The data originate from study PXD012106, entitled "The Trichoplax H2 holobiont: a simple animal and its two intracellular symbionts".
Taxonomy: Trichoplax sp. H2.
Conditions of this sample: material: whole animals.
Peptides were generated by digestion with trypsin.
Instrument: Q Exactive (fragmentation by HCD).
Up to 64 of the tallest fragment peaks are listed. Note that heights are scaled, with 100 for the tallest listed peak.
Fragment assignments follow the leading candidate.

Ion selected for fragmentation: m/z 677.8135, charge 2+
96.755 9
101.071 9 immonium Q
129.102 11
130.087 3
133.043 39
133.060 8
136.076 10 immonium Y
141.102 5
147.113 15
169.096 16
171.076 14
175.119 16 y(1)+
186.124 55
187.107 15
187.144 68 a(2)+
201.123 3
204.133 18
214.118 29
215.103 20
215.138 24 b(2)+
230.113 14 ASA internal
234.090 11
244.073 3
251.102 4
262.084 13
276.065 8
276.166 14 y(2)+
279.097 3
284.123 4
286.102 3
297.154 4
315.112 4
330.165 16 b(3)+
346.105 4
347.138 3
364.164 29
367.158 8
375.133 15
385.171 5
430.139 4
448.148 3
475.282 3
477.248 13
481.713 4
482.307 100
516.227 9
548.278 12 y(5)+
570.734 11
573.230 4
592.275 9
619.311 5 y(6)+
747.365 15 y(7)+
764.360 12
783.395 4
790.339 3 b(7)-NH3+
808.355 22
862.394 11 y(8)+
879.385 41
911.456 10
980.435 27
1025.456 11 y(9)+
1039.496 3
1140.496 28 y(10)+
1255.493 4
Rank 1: TLDYDQASANTR
Confidence in the match: almost certain
Theoretical neutral mass: 1353.6161 Da | Precursor error: -2.7 ppm | Share of listed intensity explained: 28% | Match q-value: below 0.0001 | Source protein: Lipase domain-containing protein (TRIADDRAFT_64061, B3S1S5) | Measured neutral mass: 1353.612 Da | Order not shown by the fragments: T1-L2, S8-N10
Probable co-eluting peptide: VDC[Carbamidomethyl]TAESDLC[Carbamidomethyl]GK/2 at m/z 677.78, with y(1)+ 147.113, y(2)+ 204.133, b(2)+ 215.103, y(3)+ 364.164, b(3)+ 375.133, y(4)+ 477.248, y(5)+ 592.275, y(8)+ 879.385, y(9)+ 980.435, y(11)+ 1255.493